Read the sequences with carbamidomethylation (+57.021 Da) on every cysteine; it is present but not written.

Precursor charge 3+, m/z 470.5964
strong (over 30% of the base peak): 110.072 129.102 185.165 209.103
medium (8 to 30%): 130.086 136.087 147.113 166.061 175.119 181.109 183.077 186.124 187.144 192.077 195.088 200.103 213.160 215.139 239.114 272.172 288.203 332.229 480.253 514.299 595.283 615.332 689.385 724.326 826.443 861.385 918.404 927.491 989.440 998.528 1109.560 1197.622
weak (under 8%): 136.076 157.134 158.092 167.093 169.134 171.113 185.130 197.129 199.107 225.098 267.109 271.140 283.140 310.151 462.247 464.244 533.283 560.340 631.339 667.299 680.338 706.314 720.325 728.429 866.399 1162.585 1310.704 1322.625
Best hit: VLAQATHELDGKK
Match confidence: confident, 99%
Other possibilities: none
Calculated monoisotopic mass: 1408.7674 Da
Mass error: -0.0 ppm
Intensity explained: 46%
Cleavages seen: 9 of 12
Order not shown by the fragments: A3-Q4, L9-D10, G11-K12
Assigned peaks: 110.072 = immonium H; 129.102 = y1-H2O; 130.086 = y1-NH3; 147.113 = y1; 185.165 = a2; 213.160 = b2; 271.140 = int AQA; 310.151 = int ATH; 332.229 = y3; 464.244 = y8++; 560.340 = y5; 689.385 = y6; 826.443 = y7; 927.491 = y8; 998.528 = y9; 1109.560 = y10-NH3; 1197.622 = y11; 1310.704 = y12

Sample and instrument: The study covers Spodoptera frugiperda and Trichoplusia ni. Protease used: trypsin. Where isotope peaks gave a fragment's charge, it was converted to its singly charged m/z.